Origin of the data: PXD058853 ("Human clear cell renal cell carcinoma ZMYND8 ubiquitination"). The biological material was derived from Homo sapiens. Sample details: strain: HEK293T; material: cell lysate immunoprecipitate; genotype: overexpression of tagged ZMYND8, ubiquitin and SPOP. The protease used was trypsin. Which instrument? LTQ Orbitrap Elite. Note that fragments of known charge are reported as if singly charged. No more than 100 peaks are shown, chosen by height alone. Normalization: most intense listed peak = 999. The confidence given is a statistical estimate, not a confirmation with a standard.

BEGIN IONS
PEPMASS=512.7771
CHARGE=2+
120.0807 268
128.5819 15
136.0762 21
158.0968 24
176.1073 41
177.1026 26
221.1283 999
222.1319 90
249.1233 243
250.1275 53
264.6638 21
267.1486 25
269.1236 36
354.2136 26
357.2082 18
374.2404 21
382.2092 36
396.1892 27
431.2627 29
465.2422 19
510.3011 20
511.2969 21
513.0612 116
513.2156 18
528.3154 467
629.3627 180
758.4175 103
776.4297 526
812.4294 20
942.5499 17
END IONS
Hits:
* TFFTPGNLK, 0.99
Modified residues: none
Calculated monoisotopic mass: 1023.5389 Da
Precursor error: +0.7 ppm
Share of listed intensity explained: 88%
Backbone bonds with an ion: 5 of 8
Protein match: Probable ATP-dependent RNA helicase DDX17 (DDX17, Q92841)
Protein positions: 520-528
Measured neutral mass: 1023.540 Da
Order not fixed by the main ion series: T1-F2, N7-K9
Matched peaks: 120.0807 [immonium F], 221.1283 [a2], 222.1319 [a2 iso1], 249.1233 [b2], 250.1275 [b2 iso1], 264.6638 [y5(2+)], 269.1236 [PGN internal], 374.2404 [y3], 382.2092 [PGNL internal], 396.1892 [b3], 431.2627 [y4], 528.3154 [y5], 629.3627 [y6], 758.4175 [y7-H2O], 776.4297 [y7]